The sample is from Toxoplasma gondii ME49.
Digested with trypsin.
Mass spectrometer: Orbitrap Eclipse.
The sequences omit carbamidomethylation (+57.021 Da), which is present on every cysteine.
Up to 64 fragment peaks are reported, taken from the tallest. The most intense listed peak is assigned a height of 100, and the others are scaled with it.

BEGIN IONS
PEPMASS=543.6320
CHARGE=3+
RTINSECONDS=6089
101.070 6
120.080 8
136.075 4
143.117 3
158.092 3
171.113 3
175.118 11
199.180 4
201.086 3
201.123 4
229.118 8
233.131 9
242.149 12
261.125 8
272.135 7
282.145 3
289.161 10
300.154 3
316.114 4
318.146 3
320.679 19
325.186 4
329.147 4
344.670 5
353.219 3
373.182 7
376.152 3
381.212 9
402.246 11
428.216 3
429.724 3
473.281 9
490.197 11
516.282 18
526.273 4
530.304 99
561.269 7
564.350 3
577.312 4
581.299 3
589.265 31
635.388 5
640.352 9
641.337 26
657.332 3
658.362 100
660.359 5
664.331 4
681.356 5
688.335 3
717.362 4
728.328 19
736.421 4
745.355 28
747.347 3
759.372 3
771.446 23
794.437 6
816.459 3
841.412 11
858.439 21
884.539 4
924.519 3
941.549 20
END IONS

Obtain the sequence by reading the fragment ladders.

The neutral mass is 1627.874 Da for the 3+ precursor at m/z 543.6320.

The y-ion series, read from the C-terminus, with a start of 19.018 (water plus a proton):
y1 175.118: +156.100 = R
y2 289.161: +114.043 = N
y3 402.246: +113.085 = L/I
y4 473.281: +71.035 = A
y5 530.304: +57.023 = G
y6 658.362: +128.058 = Q
y7 771.446: +113.084 = L/I
y8 884.539: +113.093 = L/I
y9 941.549: +57.010 = G
The whole peptide (MH+) lies 687.33 above the last y ion, matching residues not identified by this step

The b series is read from the N-terminus and starts from a proton (1.007):
b2 261.125: +260.118 = a gap (could be L/I + M(+15.99), or P + Y, in either order)
b3 376.152: +115.027 = D
b4 490.197: +114.045 = N
b5 589.265: +99.068 = V
b6 688.335: +99.070 = V
b7 745.355: +57.020 = G
b8 858.439: +113.084 = L/I

Putting the steps together: (260.118 Da)DNVVGLLQGALNR. This is not a full sequence. L = Leu or Ile.

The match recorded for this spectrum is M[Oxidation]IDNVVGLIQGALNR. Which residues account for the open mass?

260.118 = M[Oxidation]I (calculated 260.119)
Its calculated mass is 1627.872 Da, and the precursor gives 1627.874.

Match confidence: near certain
Interpreted peaks: 175.118: y1, 289.161: y2, 402.246: y3, 473.281: y4, 530.304: y5, 658.362: y6, 771.446: y7, 884.539: y8, 941.549: y9, 261.125: b2, 376.152: b3, 490.197: b4, 589.265: b5, 688.335: b6, 745.355: b7, 858.439: b8, 158.092: y1-NH3, 272.135: y2-NH3, 641.337: y6-NH3, 924.519: y9-NH3, 681.356: b7-CH4SO, 728.328: b7-NH3, 794.437: b8-CH4SO, 841.412: b8-NH3, 233.131: a2, 561.269: a5, 717.362: a7, 143.117: int. GL-CO, 171.113: int. GL, 201.123: int. ID-CO, 229.118: int. ID, 242.149: int. IQ, 329.147: int. DNV, 428.216: int. DNVV, 101.070: imm(Q)